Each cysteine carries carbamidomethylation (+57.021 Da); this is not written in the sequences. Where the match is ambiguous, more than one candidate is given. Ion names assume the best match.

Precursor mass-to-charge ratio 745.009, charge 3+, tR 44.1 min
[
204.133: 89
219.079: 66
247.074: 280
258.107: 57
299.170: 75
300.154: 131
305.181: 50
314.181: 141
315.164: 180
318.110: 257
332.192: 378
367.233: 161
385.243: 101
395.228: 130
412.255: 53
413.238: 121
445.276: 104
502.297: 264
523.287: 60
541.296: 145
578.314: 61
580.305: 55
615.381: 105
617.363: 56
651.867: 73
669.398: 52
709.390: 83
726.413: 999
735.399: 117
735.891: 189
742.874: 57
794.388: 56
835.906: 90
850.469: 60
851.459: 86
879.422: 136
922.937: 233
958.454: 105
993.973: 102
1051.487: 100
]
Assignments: y3 +SAK (305.181) | y6 +TTA (578.314) | y8 +TD (794.388) | y15^2 (742.874) | y17^2 +GE (835.906) | y18^2 +S (879.422) | y19^2 +S (922.937) | y20^2 +A (958.454) | y21^2 +A (993.973) | y22^2 +D (1051.487) | b2 +MD (247.074) | b3 +A (318.110) | a2 (219.079) | int(DAA) (258.107)
Ranked matches: {"MDAASSGEGRPVSGHTDTTASAK": "90%"}
Modified residues: none
Calculated mass: 2232.0077 Da
Cleavages seen: 10 of 22
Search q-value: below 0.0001
Species: Macaca mulatta
Stretches of unproven order: G7-E8, G9-H15, T16-D17, T18-A20, S21-K23

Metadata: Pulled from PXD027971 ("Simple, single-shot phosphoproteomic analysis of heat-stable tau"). Organisms in this study: Macaca mulatta and Rattus norvegicus. Sample conditions: material: dorsolateral prefrontal cortex; time: 19.5 years of age; age group: aged, low tau phosphorylation; extract: heat-stable fraction, total lysate (unenriched). Protein cleavage by trypsin. The measurements were made on Q Exactive.